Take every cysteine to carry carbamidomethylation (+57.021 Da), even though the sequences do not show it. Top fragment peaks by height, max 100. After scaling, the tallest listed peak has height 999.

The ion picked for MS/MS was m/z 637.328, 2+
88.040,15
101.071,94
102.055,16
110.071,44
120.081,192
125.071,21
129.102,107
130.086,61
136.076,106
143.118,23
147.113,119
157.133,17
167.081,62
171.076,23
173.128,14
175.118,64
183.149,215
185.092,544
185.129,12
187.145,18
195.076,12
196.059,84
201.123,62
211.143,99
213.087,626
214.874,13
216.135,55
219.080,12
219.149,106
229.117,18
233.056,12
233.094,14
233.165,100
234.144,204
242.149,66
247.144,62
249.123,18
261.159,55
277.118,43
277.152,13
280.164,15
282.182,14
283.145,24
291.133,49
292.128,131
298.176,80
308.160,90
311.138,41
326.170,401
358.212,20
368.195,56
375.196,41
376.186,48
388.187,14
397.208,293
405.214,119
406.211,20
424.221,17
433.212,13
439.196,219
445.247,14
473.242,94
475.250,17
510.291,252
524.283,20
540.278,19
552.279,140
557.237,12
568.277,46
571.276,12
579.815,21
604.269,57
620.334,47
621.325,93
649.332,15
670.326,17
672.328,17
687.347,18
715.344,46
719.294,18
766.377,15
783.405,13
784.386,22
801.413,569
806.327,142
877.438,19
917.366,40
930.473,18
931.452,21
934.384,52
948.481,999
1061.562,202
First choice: DPIFYQLYSK
Match probability: 0.99
Also possible: -
Modified residues: none
Elemental formula: C62H88N12O17
Monoisotopic mass: 1272.6390 Da
Order not fixed by the main ion series: Y5-Q6
Interpreted peaks: {"948.48": "y7", "213.09": "b2", "801.41": "y6", "185.09": "a2", "326.17": "b3", "397.21": "y3", "510.29": "y4", "439.20": "FYQ internal", "183.15": "PI-CO internal", "234.14": "y2", "1061.56": "y8", "120.08": "Imm-F", "552.28": "IFYQ internal", "292.13": "YQ internal", "147.11": "y1", "405.21": "YQL internal", "129.10": "y1-H2O", "136.08": "Imm-Y", "233.17": "IF-CO internal", "211.14": "PI internal", "473.24": "b4", "101.07": "Imm-Q", "621.33": "y5-NH3", "308.16": "b3-H2O", "298.18": "a3", "242.15": "QL internal", "130.09": "y1-NH3", "216.14": "y2-H2O", "261.16": "IF internal", "620.33": "y5-H2O", "568.28": "YQLY internal", "311.14": "FY internal", "283.15": "FY-CO internal", "784.39": "y6-NH3", "579.82": "y9++", "931.45": "y7-NH3", "358.21": "PIF internal", "877.44": "b7", "930.47": "y7-H2O", "424.22": "IFY internal", "649.33": "PIFYQ internal", "88.04": "a1", "445.25": "a4", "277.15": "LY internal", "783.41": "y6-H2O", "195.08": "b2-H2O"}

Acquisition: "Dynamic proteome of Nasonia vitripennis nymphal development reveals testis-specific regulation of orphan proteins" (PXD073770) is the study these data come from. The biological source of the sample is Nasonia vitripennis. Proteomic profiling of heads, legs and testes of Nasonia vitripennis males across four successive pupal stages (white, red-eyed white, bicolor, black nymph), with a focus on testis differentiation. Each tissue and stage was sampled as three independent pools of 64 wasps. Protease: trypsin. Instrument | Q Exactive HF.